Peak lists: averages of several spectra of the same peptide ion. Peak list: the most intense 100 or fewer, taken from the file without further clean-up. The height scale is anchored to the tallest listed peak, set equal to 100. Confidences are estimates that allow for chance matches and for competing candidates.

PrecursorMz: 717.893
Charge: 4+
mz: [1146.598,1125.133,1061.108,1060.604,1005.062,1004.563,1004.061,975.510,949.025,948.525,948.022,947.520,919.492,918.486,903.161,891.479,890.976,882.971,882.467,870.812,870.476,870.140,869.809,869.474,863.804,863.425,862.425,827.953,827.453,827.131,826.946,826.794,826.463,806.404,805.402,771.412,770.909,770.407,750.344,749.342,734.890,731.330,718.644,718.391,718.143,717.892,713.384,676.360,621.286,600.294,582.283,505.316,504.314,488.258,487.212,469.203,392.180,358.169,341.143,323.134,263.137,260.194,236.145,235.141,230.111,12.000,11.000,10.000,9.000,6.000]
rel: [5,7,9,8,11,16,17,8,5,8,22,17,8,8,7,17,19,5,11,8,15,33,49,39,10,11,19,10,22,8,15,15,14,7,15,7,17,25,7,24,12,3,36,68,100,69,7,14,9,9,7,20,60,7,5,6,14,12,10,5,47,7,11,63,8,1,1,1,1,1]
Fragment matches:
260.194,y2 +LK
504.314,y4 +PF
676.360,y6 +GD
805.402,y7 +E
918.486,y8 +L
1146.598,y10 +DI
734.890,y13++ +GHK
770.407,y14++ +A
826.946,y15++ +I
890.976,y16++ +Q
947.520,y17++ +L
1004.061,y18++ +L
1060.604,y19++ +L
826.463,y22+++ +TQQ
869.474,y23+++ +E
263.137,b2 +YV
392.180,b3 +E
621.286,b5 +TQ
749.342,b6 +Q
862.425,b7 +L
975.510,b8 +L
919.492,b16++
882.467,y16-NH3++
731.330,b6-H2O
235.141,a2
713.384,prec-H2O++++
717.892,prec++++
230.111,internal-TQ
358.169,internal-TQQ
487.212,internal-ETQQ
236.145,a2 isotope
505.316,y4 isotope
718.143,prec++++ isotope
718.391,prec++++ 2nd isotope
718.644,prec++++ 3rd isotope
750.344,b6 isotope
770.909,y14++ isotope
771.412,y14++ 2nd isotope
806.404,y7 isotope
826.794,y22+++ isotope
827.131,y22+++ 2nd isotope
827.453,y22+++ 3rd isotope
863.425,b7 isotope
869.809,y23+++ isotope
870.140,y23+++ 2nd isotope
870.476,y23+++ 3rd isotope
882.971,y16-NH3++ isotope
891.479,y16++ isotope
948.022,y17++ isotope
948.525,y17++ 2nd isotope
949.025,y17++ 3rd isotope
1004.563,y18++ isotope
1005.062,y18++ 2nd isotope
1061.108,y19++ isotope
Top candidate: YVETQQLLLQIAGHKDILEGDPFLK
P(correct): 99%
Runners-up: none in contention
Monoisotopic mass: 2867.5433 Da; Intensity explained: 93%; Cleavages seen: 17 of 24; Source protein: Phosphoenolpyruvate carboxylase 1 (PEP1, P04711); Protein positions: 864-888; Order not shown by the fragments: Y1-V2, T4-Q5, G13-K15, G20-D21, P22-F23, L24-K25

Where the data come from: This sample is of Zea mays origin. Peptides were fragmented with CID.